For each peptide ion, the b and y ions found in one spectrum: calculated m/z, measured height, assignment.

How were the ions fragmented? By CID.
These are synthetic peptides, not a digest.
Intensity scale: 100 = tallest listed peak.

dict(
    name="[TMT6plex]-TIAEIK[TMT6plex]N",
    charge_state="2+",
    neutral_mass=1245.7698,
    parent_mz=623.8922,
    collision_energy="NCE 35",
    ms2=[(331.218,24,"b1"),(402.245,2,"y5 2+"),(444.302,23,"b2"),(490.319,22,"y2"),(515.339,23,"b3"),(557.865,100,"b6 2+"),(603.403,31,"y3"),(644.382,36,"b4"),(732.445,15,"y4"),(757.466,19,"b5"),(803.482,34,"y5"),(916.567,24,"y6")]
)

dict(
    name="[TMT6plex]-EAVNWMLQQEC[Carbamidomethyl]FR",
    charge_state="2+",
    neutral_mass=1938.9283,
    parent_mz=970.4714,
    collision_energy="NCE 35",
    ms2=[(322.187,3,"y2"),(359.213,39,"b1"),(430.250,52,"b2"),(482.218,30,"y3"),(529.318,53,"b3"),(611.261,16,"y4"),(643.361,60,"b4"),(739.319,30,"y5"),(791.369,1,"y12 2+"),(829.441,59,"b5"),(867.378,42,"y6"),(960.481,30,"b6"),(980.462,45,"y7"),(1073.565,52,"b7"),(1111.502,65,"y8"),(1201.624,35,"b8"),(1297.582,55,"y9"),(1329.682,17,"b9"),(1411.625,100,"y10"),(1458.725,26,"b10"),(1510.693,31,"y11"),(1581.730,51,"y12"),(1618.755,6,"b11"),(1765.824,13,"b12")]
)

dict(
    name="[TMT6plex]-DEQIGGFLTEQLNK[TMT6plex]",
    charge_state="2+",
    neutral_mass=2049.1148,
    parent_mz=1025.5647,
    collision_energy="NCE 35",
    ms2=[(345.197,25,"b1"),(376.276,17,"y1"),(474.240,35,"b2"),(490.319,24,"y2"),(602.298,77,"b3"),(603.403,34,"y3"),(715.382,56,"b4"),(731.461,34,"y4"),(772.404,25,"b5"),(829.425,26,"b6"),(860.504,26,"y5"),(961.552,51,"y6"),(976.494,52,"b7"),(1074.636,39,"y7"),(1089.578,37,"b8"),(1190.625,18,"b9"),(1221.704,18,"y8"),(1278.725,27,"y9"),(1319.668,30,"b10"),(1335.747,100,"y10"),(1447.727,20,"b11"),(1448.831,36,"y11"),(1560.811,21,"b12"),(1576.890,13,"y12"),(1674.854,15,"b13"),(1705.932,16,"y13")]
)

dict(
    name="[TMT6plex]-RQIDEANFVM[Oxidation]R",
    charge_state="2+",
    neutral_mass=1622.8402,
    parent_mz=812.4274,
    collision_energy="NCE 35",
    ms2=[(725.372,6,"b10 2+"),(742.441,100,"b4"),(753.371,6,"y6"),(871.484,12,"b5"),(882.414,44,"y7")]
)

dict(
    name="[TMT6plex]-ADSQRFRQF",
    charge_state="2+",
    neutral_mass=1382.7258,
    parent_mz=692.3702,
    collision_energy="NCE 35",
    ms2=[(294.145,1,"y2"),(299.161,1,"y4 2+"),(301.207,5,"b1"),(377.211,4,"y5 2+"),(394.217,4,"b5 2+"),(416.234,49,"b2"),(441.241,2,"y6 2+"),(450.246,5,"y3"),(467.751,4,"b6 2+"),(484.757,51,"y7 2+"),(503.266,2,"b3"),(542.270,7,"y8 2+"),(545.801,100,"b7 2+"),(597.314,12,"y4"),(609.831,57,"b8 2+"),(631.325,4,"b4"),(753.415,1,"y5"),(787.426,5,"b5"),(881.474,1,"y6"),(934.494,3,"b6"),(968.506,46,"y7"),(1083.533,1,"y8")]
)

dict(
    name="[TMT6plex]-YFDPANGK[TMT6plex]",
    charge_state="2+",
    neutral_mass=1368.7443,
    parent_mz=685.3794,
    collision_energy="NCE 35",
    ms2=[(358.219,1,"y5 2+"),(376.276,3,"y1"),(393.234,9,"b1"),(415.732,3,"y6 2+"),(433.297,9,"y2"),(489.266,5,"y7 2+"),(540.302,6,"b2"),(547.340,5,"y3"),(618.377,5,"y4"),(655.329,100,"b3"),(715.430,91,"y5"),(823.419,2,"b5"),(830.457,4,"y6"),(937.462,2,"b6"),(977.525,11,"y7"),(994.483,1,"b7")]
)

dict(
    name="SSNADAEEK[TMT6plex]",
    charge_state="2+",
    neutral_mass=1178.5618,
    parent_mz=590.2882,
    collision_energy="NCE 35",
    ms2=[(175.071,4,"b2"),(289.114,5,"b3"),(360.151,22,"b4"),(376.276,73,"y1"),(410.716,1,"y5 2+"),(446.235,2,"y6 2+"),(475.178,46,"b5"),(503.256,45,"y7 2+"),(505.318,100,"y2"),(546.215,41,"b6"),(546.772,12,"y8 2+"),(634.361,92,"y3"),(675.258,36,"b7"),(705.398,50,"y4"),(804.301,29,"b8"),(820.425,67,"y5"),(891.462,20,"y6"),(1005.505,5,"y7")]
)

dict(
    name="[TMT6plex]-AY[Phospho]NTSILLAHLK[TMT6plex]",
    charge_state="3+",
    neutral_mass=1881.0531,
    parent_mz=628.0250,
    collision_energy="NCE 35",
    ms2=[(188.642,2,"y1 2+"),(245.184,2,"y2 2+"),(301.207,4,"b1"),(313.713,31,"y3 2+"),(349.232,9,"y4 2+"),(376.276,100,"y1"),(405.774,22,"y5 2+"),(462.316,11,"y6 2+"),(489.360,83,"y2"),(518.858,5,"y7 2+"),(544.237,3,"b2"),(562.374,4,"y8 2+"),(612.898,25,"y9 2+"),(697.456,82,"y4"),(753.900,41,"b11 2+"),(759.328,6,"b4"),(791.434,2,"y11 2+"),(810.540,21,"y5"),(846.360,10,"b5"),(923.624,6,"y6"),(959.444,22,"b6"),(1072.528,16,"b7"),(1185.612,8,"b8"),(1256.649,28,"b9")]
)

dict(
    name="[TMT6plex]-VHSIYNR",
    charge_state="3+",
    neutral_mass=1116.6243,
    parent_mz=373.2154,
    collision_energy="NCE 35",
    ms2=[(175.119,39,"y1"),(226.616,4,"y3 2+"),(233.652,35,"b2 2+"),(277.168,43,"b3 2+"),(283.158,6,"y4 2+"),(289.162,8,"y2"),(326.674,18,"y5 2+"),(329.239,27,"b1"),(333.710,28,"b4 2+"),(395.204,5,"y6 2+"),(415.242,12,"b5 2+"),(452.225,100,"y3"),(466.298,42,"b2"),(472.264,17,"b6 2+"),(553.330,11,"b3"),(565.309,18,"y4"),(652.341,16,"y5"),(666.414,2,"b4")]
)

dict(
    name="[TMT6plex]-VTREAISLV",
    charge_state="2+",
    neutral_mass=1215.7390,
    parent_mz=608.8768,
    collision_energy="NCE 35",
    ms2=[(231.170,5,"y2"),(329.239,6,"b1"),(358.219,10,"b4 2+"),(393.737,12,"b5 2+"),(394.237,4,"y7 2+"),(430.286,3,"b2"),(450.279,16,"b6 2+"),(493.795,93,"b7 2+"),(550.337,100,"b8 2+"),(586.387,9,"b3"),(715.430,3,"b4"),(786.467,6,"b5"),(787.467,5,"y7"),(888.515,16,"y8"),(899.551,16,"b6"),(986.583,18,"b7"),(1099.667,4,"b8")]
)